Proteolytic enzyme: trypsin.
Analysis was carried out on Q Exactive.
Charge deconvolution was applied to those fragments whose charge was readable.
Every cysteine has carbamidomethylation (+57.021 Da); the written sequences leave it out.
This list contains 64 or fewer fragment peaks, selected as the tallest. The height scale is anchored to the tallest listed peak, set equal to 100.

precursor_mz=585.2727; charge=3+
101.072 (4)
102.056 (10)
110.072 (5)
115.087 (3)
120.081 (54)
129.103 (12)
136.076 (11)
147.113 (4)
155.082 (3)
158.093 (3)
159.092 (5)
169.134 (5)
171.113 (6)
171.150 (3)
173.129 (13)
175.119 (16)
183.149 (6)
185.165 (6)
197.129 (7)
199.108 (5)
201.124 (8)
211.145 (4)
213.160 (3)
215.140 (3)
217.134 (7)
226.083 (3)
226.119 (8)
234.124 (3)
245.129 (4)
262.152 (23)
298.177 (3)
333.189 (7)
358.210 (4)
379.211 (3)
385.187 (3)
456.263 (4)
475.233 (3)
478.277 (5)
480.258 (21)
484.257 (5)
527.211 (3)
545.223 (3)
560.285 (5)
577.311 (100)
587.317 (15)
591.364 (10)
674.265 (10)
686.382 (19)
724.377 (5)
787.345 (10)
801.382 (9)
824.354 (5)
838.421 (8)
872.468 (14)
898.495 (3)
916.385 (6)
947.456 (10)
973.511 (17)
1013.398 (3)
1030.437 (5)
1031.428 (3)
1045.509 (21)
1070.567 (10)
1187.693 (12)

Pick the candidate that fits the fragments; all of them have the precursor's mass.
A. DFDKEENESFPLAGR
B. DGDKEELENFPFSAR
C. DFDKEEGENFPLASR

B
Compare the matched b and y ions: 2 for A, 11 for B and 4 for C.

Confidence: near certain, 98%
Peak identities:
  102.056 Imm-E
  120.081 Imm-F
  158.093 y1-NH3
  175.119 y1
  217.134 FP-CO internal
  245.129 FP internal
  333.189 y3
  475.233 y8-H2O++
  480.258 y4
  527.211 b5-H2O
  545.223 b5
  560.285 y5-NH3
  577.311 y5
  674.265 b6
  724.377 y6
  787.345 b7
  838.421 y7
  916.385 b8
  1030.437 b9